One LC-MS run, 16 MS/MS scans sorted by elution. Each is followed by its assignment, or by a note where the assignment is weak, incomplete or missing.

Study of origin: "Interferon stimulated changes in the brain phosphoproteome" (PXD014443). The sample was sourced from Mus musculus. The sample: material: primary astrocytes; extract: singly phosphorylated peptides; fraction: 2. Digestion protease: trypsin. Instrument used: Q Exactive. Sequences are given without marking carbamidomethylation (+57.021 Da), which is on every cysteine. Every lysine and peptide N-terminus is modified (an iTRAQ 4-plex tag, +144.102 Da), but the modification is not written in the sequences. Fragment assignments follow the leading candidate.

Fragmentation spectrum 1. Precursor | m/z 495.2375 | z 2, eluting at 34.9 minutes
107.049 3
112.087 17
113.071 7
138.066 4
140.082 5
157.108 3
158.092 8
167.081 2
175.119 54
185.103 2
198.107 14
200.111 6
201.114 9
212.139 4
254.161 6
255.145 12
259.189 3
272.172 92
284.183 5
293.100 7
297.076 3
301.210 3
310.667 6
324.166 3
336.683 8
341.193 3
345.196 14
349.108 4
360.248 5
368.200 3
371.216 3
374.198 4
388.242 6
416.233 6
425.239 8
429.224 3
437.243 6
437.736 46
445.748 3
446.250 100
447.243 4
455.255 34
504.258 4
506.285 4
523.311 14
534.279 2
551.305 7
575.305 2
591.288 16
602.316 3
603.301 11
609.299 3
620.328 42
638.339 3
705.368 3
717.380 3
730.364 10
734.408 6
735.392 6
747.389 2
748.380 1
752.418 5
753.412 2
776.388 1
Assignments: nothing assigned
Peptide matches: unidentified

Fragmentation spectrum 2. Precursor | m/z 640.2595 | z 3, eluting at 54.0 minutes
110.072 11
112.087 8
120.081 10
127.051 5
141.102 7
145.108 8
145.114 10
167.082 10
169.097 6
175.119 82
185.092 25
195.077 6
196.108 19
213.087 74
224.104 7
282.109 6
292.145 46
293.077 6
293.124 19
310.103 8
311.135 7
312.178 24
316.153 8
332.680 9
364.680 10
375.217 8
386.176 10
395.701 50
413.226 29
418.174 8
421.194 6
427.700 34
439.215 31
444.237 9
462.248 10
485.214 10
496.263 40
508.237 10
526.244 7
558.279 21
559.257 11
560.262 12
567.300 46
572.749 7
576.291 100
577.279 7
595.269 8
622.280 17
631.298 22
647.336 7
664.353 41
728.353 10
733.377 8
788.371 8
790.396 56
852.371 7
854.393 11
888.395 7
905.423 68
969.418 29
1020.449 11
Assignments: nothing assigned
Peptide matches: no reliable match

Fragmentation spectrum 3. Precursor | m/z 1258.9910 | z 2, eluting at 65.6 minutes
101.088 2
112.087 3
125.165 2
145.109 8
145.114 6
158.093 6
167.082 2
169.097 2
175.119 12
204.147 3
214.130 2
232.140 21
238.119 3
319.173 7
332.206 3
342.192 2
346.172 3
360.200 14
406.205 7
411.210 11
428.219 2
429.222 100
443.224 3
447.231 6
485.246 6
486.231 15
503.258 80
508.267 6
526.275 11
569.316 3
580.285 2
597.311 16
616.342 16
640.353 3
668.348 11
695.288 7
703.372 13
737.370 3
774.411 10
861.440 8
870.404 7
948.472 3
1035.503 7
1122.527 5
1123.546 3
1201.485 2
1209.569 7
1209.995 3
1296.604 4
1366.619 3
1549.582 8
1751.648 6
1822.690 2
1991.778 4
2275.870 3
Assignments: nothing assigned
Peptide matches: no peptide assigned

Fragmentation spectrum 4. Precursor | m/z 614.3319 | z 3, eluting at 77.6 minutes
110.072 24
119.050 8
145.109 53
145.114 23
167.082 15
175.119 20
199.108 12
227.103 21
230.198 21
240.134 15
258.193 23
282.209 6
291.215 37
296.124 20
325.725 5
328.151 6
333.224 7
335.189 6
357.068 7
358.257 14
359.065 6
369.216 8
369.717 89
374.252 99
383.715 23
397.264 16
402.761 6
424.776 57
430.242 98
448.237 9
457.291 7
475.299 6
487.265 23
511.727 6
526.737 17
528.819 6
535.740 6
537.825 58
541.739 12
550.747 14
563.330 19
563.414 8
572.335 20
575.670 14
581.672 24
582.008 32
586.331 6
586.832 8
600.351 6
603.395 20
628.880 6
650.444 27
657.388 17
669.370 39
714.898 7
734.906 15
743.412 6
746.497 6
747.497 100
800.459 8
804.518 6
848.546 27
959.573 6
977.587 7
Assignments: nothing assigned
Peptide matches: none found

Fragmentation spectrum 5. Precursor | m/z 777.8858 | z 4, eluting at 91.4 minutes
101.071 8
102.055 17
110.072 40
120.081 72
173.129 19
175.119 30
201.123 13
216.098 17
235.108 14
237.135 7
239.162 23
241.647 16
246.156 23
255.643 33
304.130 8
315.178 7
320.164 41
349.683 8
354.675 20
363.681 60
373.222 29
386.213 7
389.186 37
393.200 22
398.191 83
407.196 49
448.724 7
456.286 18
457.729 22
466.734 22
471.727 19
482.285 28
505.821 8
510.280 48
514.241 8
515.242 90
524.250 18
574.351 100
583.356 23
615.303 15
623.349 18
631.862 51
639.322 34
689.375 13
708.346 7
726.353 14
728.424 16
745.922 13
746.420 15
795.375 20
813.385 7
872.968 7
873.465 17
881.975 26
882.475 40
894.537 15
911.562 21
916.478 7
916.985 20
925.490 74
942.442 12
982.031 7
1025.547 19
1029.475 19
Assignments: nothing assigned
Peptide matches: unidentified

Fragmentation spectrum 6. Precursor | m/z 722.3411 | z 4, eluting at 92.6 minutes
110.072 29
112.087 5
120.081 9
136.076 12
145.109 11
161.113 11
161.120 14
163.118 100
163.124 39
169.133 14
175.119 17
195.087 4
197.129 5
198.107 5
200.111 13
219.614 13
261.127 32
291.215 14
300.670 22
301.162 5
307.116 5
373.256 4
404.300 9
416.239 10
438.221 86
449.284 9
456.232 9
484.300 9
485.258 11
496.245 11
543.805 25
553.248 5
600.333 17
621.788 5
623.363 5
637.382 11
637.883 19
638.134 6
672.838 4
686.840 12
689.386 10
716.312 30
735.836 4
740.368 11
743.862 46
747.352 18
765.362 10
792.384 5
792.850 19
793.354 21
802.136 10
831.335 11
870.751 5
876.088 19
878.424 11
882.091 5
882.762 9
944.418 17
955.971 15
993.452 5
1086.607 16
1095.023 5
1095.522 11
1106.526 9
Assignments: nothing assigned
Peptide matches: unknown

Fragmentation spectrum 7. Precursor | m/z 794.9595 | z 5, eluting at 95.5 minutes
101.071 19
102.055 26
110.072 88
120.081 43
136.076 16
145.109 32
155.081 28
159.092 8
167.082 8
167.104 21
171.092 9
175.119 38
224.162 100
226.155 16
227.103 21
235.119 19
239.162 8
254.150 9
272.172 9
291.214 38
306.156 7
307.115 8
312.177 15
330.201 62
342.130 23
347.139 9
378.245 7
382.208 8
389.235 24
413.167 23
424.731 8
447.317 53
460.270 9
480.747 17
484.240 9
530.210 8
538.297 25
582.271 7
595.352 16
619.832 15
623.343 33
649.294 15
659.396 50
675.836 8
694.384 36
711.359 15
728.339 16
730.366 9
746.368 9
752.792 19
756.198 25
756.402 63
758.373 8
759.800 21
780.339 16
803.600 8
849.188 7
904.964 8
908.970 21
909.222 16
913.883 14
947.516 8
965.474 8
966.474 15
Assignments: nothing assigned
Peptide matches: no reliable match

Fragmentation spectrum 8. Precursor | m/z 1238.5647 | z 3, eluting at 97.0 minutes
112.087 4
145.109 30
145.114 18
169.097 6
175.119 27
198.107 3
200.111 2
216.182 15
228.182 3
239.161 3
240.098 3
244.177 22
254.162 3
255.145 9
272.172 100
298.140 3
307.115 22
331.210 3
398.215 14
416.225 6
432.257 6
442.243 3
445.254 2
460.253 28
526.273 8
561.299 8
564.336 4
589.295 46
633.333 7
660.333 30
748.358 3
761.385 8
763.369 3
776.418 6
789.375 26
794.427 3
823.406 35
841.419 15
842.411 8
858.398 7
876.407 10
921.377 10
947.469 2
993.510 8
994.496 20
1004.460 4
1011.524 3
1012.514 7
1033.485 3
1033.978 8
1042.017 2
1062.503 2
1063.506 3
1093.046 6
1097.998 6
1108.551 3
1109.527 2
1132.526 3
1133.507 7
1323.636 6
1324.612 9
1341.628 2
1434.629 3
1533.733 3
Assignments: nothing assigned
Peptide matches: no peptide assigned

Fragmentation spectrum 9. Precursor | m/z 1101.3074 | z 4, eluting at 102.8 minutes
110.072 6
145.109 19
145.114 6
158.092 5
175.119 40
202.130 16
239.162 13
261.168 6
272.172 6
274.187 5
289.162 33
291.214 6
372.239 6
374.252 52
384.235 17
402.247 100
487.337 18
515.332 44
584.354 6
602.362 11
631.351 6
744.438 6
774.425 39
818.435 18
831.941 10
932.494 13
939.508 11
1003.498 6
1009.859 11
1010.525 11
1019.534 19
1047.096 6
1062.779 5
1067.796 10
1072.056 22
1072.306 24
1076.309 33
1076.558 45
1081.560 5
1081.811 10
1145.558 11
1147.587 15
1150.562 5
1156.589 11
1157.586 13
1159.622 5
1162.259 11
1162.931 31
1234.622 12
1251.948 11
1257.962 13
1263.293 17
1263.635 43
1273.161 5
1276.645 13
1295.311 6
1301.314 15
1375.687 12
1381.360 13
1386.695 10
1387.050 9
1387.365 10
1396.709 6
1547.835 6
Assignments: nothing assigned
Peptide matches: no peptide assigned

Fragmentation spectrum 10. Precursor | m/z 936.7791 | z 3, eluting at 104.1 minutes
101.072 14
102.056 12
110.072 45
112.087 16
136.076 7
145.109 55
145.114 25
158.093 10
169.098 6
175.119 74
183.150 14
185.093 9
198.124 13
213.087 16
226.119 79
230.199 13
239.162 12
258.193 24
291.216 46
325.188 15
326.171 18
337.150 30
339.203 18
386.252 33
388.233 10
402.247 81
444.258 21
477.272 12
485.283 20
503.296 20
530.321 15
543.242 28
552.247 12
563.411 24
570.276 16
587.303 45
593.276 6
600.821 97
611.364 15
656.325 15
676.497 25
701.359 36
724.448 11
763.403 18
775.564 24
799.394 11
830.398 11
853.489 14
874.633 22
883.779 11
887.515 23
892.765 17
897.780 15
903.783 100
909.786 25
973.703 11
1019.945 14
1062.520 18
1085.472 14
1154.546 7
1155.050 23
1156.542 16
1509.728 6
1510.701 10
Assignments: nothing assigned
Peptide matches: no peptide assigned

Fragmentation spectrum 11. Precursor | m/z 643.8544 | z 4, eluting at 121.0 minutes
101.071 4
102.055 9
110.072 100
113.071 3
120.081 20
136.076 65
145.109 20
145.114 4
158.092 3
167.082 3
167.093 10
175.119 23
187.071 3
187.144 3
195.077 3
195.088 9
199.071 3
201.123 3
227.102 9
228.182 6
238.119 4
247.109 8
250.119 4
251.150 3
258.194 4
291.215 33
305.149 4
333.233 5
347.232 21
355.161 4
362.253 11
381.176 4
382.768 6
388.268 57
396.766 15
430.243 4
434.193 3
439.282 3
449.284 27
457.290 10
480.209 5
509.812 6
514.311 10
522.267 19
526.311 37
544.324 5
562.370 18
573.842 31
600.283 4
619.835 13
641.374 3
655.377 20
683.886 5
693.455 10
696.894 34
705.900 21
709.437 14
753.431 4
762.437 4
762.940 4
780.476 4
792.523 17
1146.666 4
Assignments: nothing assigned
Peptide matches: unassigned

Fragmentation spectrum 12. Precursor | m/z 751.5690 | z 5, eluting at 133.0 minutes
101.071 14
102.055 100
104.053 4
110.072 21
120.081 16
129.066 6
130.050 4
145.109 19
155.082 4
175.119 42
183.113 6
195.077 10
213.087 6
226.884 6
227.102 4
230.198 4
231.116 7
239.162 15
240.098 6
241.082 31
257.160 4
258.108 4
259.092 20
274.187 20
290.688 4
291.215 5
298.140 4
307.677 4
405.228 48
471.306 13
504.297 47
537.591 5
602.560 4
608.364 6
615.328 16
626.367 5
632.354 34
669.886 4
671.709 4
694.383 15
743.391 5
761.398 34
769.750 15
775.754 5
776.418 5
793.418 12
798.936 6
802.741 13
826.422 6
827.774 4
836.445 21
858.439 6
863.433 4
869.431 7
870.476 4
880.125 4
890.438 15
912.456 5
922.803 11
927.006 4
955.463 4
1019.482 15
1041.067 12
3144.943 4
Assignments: nothing assigned
Peptide matches: no reliable match

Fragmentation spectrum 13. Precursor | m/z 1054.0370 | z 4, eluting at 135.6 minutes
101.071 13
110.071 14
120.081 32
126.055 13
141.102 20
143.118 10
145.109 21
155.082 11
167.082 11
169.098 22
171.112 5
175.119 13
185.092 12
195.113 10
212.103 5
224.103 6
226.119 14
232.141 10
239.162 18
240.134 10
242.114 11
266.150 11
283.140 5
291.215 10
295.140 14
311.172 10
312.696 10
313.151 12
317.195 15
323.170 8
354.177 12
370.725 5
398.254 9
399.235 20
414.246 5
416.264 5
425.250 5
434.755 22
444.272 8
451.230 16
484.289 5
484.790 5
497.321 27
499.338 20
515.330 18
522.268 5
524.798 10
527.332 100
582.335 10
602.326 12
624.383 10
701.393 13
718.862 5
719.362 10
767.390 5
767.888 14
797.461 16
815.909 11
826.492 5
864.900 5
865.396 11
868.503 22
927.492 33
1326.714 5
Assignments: nothing assigned
Peptide matches: unassigned

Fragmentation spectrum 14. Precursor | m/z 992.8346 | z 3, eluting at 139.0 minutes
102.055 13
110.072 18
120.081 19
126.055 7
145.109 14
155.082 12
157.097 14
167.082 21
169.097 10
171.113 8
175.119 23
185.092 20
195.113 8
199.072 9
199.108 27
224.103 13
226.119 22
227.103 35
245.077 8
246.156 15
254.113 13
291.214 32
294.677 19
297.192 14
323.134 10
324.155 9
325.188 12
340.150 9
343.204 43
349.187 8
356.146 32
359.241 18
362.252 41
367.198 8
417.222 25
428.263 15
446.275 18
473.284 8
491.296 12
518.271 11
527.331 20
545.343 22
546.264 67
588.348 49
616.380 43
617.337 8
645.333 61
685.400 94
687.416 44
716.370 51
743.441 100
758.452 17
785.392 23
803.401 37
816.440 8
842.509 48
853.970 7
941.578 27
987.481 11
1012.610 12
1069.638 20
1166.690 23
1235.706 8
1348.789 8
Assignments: nothing assigned
Peptide matches: no reliable match

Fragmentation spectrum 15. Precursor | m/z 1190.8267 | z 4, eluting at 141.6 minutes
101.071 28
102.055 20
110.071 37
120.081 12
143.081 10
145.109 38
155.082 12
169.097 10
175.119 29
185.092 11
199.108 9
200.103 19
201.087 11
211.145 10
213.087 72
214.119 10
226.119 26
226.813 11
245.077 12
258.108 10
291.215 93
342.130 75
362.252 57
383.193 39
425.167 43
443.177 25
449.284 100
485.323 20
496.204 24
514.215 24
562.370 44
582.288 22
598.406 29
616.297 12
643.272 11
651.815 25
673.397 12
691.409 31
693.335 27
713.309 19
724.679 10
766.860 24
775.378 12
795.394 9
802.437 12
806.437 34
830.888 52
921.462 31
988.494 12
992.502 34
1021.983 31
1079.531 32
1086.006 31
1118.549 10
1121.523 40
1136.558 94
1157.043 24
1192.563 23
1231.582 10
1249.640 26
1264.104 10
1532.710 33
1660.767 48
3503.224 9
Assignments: nothing assigned
Peptide matches: none found

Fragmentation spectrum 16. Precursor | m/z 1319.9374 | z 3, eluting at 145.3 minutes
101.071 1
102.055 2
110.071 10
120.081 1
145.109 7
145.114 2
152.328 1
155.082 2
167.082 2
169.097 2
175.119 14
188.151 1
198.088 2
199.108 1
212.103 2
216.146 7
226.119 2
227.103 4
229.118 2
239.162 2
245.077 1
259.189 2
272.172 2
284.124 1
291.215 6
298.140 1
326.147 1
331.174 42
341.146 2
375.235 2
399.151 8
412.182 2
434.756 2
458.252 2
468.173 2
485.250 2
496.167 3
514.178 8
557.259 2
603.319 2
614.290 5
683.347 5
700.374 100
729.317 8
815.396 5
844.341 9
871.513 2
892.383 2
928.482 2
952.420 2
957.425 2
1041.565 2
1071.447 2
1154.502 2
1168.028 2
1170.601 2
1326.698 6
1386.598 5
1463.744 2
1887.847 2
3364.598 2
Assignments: nothing assigned
Peptide matches: none found